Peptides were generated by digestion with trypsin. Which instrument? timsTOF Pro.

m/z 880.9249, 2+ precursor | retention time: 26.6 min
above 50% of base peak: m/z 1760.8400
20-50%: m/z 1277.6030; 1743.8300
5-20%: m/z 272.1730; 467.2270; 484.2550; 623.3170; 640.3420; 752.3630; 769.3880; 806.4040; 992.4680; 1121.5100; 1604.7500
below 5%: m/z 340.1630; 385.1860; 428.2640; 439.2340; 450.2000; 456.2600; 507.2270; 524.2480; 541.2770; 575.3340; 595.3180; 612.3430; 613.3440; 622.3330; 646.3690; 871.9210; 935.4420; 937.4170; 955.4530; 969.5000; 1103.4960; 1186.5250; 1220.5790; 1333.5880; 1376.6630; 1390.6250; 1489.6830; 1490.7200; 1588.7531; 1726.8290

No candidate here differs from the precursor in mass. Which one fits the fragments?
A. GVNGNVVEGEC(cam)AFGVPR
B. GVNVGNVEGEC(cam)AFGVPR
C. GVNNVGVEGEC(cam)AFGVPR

Choose C, GVNNVGVEGEC(cam)AFGVPR. Matched fragment ions of the b and y series: 19 for A, 19 for B and 23 for C.

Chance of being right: 99%
Assignments:
272.1730 → y2
385.1860 → b4
428.2640 → y4
456.2600 → a5
467.2270 → b5-NH3
484.2550 → b5
524.2480 → b6-NH3
541.2770 → b6
575.3340 → y5
622.3330 → b7-H2O
623.3170 → b7-NH3
640.3420 → b7
646.3690 → y6
752.3630 → b8-NH3
769.3880 → b8
806.4040 → y7
871.9210 → p-H2O++
935.4420 → y8
955.4530 → b10
992.4680 → y9
1103.4960 → y10-H2O
1121.5100 → y10
1186.5250 → b12
1220.5790 → y11
1277.6030 → y12
1333.5880 → b13
1376.6630 → y13
1390.6250 → b14
1489.6830 → b15
1490.7200 → y14
1604.7500 → y15
1760.8400 → p